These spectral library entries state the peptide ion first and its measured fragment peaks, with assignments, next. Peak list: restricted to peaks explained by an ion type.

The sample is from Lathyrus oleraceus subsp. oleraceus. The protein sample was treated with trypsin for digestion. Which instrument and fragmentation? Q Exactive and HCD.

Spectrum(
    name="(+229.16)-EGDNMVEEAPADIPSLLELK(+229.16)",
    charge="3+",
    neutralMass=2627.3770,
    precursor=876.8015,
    data={141.102: (12, "int AP-CO"), 157.097: (7, "int PS-CO"), 167.081: (17, "int PS-H2O"), 169.097: (21, "int AP"), 173.128: (3, "int SL-CO"), 185.092: (15, "int PS"), 199.180: (3, "int LL-CO"), 201.123: (10, "int SL"), 227.175: (3, "int LL"), 229.118: (8, "int VE"), 230.170: (32, "intact tag"), 231.097: (3, "int EE-CO"), 241.082: (7, "int EE-H2O"), 243.133: (5, "int LE"), 259.092: (15, "int EE"), 280.165: (19, "int IPS-H2O"), 284.124: (100, "int PAD"), 298.176: (16, "int IPS"), 300.155: (3, "int ADI"), 331.217: (4, "a1"), 355.161: (12, "int APAD"), 358.160: (5, "int VEE"), 359.212: (10, "b1"), 376.275: (51, "y1"), 397.208: (6, "int PADI"), 411.259: (3, "int IPSL"), 416.234: (3, "b2"), 489.359: (46, "y2"), 531.260: (37, "b3"), 540.303: (6, "int PSLLE"), 618.402: (39, "y3"), 645.304: (62, "b4"), 731.485: (23, "y4"), 748.349: (26, "a5"), 776.344: (81, "b5"), 844.570: (8, "y5"), 931.602: (10, "y6"), 976.466: (4, "a7"), 1004.455: (30, "b7"), 1028.656: (39, "y7"), 1105.506: (6, "a8"), 1115.482: (2, "b8-H2O"), 1116.482: (3, "b8-H2O isotope"), 1133.498: (29, "b8"), 1204.536: (20, "b9"), 1424.855: (3, "y11"), 1487.648: (6, "b12")}
)
ID confidence: 0.99

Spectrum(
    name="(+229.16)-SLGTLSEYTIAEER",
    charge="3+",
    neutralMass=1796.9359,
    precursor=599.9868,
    data={112.087: (5, "R-NH3 immonium"), 136.076: (99, "Y immonium"), 158.092: (18, "y1-NH3"), 173.092: (6, "int AE-CO"), 175.119: (52, "y1"), 185.128: (5, "int IA"), 187.144: (22, "int TL-CO"), 189.087: (9, "int SE-CO"), 199.071: (11, "int SE-H2O"), 201.087: (13, "int AE"), 215.139: (10, "int TL"), 217.082: (15, "int SE"), 230.170: (25, "intact tag"), 237.123: (6, "int YT-CO"), 247.108: (13, "int YT-H2O"), 265.118: (13, "int YT"), 286.176: (5, "int TIA"), 287.135: (13, "y2-NH3"), 289.207: (8, "a1"), 304.161: (53, "y2"), 317.202: (33, "b1"), 402.291: (10, "a2"), 430.286: (25, "b2"), 433.204: (13, "y3"), 487.214: (6, "y4-NH3"), 487.308: (54, "b3"), 504.241: (47, "y4"), 560.360: (33, "a4"), 570.345: (31, "b4-H2O"), 588.355: (100, "b4"), 617.325: (32, "y5"), 673.444: (10, "a5"), 683.430: (7, "b5-H2O"), 701.439: (27, "b5"), 718.373: (32, "y6"), 760.475: (5, "a6"), 770.461: (25, "b6-H2O"), 788.471: (21, "b6"), 863.424: (4, "y7-H2O"), 881.435: (18, "y7"), 889.519: (8, "a7"), 899.503: (8, "b7-H2O"), 917.514: (20, "b7"), 1097.510: (5, "y9")}
)
ID confidence: 0.99

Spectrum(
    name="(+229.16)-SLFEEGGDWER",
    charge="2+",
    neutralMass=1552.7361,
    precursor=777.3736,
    data={112.087: (12, "R-NH3 immonium"), 120.081: (21, "F immonium"), 158.092: (16, "y1-NH3"), 159.092: (68, "W immonium"), 175.119: (100, "y1"), 230.077: (6, "int GGD"), 230.170: (98, "intact tag"), 241.082: (18, "int EE-H2O"), 249.123: (6, "int FE-CO"), 259.092: (8, "int EE"), 277.118: (13, "int FE"), 287.135: (10, "y2-NH3"), 289.207: (23, "a1"), 304.161: (9, "y2"), 316.129: (7, "int WE"), 317.202: (61, "b1"), 402.291: (22, "a2"), 430.286: (42, "b2"), 473.214: (10, "y3-NH3"), 490.240: (98, "y3"), 549.360: (14, "a3"), 577.354: (26, "b3"), 678.402: (8, "a4"), 706.397: (36, "b4"), 719.312: (21, "y6"), 835.439: (15, "b5"), 848.355: (11, "y7"), 892.463: (8, "b6"), 949.484: (7, "b7"), 977.393: (6, "y8"), 1064.510: (29, "b8"), 1124.469: (8, "y9")}
)
ID confidence: 0.99